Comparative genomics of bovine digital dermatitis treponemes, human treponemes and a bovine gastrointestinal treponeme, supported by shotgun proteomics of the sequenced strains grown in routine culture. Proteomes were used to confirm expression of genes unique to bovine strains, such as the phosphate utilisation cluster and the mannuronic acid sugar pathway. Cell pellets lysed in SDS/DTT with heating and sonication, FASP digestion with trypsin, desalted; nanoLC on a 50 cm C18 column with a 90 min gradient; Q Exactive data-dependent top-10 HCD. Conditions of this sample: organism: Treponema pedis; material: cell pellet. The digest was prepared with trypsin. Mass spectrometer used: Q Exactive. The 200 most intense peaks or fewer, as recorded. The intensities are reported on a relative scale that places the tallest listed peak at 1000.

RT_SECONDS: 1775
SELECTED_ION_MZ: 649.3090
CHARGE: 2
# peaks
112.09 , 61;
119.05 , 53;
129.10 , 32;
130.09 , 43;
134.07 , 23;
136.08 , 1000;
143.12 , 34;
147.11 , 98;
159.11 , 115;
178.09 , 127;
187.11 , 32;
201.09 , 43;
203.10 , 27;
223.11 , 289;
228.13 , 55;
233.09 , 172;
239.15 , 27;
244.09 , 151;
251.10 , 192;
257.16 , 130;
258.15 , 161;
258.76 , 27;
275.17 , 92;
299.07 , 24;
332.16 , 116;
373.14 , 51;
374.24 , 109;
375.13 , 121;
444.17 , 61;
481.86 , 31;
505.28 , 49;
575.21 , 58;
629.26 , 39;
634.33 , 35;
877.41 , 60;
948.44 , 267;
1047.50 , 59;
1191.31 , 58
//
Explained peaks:
147.11: y1 +K
275.17: y2 +Q
374.24: y3 +V
505.28: y4 +M
634.33: y5 +E
877.41: y7 +EN
948.44: y8 +A
1047.50: y9 +V
251.10: b2 +YS
129.10: y1-H2O
130.09: y1-NH3
257.16: y2-H2O
258.15: y2-NH3
233.09: b2-H2O
332.16: b3-H2O
223.11: a2
159.11: int SV-CO
187.11: int SV
201.09: int AE
228.13: int VQ
244.09: int EN
373.14: int ENE
375.13: int NEM
444.17: int AENE
136.08: immonium Y
ID: YSVAENEMVQK (confidence 99%)
Modified residues: none; Formula: C55H88N14O20S; Calculated monoisotopic mass: 1296.6020 Da; Share of listed intensity explained: 86%; Backbone bonds with an ion: 8 of 10; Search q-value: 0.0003